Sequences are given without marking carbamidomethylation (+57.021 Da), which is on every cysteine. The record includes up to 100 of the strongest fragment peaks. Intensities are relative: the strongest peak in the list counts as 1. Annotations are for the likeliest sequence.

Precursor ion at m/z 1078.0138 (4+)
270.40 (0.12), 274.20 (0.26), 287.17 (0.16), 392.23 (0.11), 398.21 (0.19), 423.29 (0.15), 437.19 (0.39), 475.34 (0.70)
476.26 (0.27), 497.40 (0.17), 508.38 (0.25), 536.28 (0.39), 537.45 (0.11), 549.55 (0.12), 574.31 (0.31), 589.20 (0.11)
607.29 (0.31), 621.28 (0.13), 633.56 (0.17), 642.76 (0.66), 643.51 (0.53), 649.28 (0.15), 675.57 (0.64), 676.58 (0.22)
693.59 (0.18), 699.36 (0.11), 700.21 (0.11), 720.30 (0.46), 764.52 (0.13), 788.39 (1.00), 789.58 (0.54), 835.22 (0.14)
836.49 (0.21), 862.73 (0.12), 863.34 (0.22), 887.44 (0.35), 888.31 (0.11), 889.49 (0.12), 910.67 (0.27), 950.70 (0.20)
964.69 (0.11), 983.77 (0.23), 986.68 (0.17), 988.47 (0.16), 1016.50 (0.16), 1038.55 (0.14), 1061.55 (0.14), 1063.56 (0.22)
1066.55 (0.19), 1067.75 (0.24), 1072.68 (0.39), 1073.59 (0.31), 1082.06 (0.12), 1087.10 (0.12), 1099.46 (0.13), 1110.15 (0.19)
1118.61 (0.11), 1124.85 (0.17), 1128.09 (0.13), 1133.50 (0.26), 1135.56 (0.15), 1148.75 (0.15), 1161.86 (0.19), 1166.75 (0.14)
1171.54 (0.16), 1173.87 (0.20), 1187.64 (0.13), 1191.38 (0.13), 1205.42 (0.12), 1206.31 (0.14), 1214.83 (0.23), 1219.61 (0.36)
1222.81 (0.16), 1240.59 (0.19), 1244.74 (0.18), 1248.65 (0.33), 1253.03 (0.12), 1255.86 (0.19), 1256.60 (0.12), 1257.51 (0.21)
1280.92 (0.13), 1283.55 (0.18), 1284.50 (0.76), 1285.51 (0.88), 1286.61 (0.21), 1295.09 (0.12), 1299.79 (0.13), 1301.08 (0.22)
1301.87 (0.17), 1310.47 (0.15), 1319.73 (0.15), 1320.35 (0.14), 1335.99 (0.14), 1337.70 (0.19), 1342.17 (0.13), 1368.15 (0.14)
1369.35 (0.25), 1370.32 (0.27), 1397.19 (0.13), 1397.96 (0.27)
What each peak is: 475.34 (y4), 574.31 (y5), 675.57 (y6), 788.39 (y7), 887.44 (y8), 1072.68 (y10), 1187.64 (y11), 1284.50 (y12), 642.76 (y12++), 1283.55 (y24++), 274.20 (b2), 437.19 (b3), 536.28 (b4), 607.29 (b5), 720.30 (b6), 287.17 (y2-NH3), 589.20 (b5-H2O), 476.26 (y4 13C), 537.45 (b4 13C), 676.58 (y6 13C), 789.58 (y7 13C), 888.31 (y8 13C), 1073.59 (y10 13C)
Candidate peptides:
1) LCYVALDFEQEMATAASSSSLEKSYELPDGQVITVGNER picked at isotope +1 (probable)
PTMs: only the fixed ones
Intensity explained: 38%
Bonds covered: 14 of 38
Precursor neutral mass: 4308.026 Da (M+1 peak)

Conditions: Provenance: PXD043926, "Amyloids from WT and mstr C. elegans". The analysed material came from Caenorhabditis elegans. Cleaved with trypsin. Run on Orbitrap Fusion Lumos, fragmented with HCD. Fragments were measured at unit resolution, so match them within 0.5 m/z.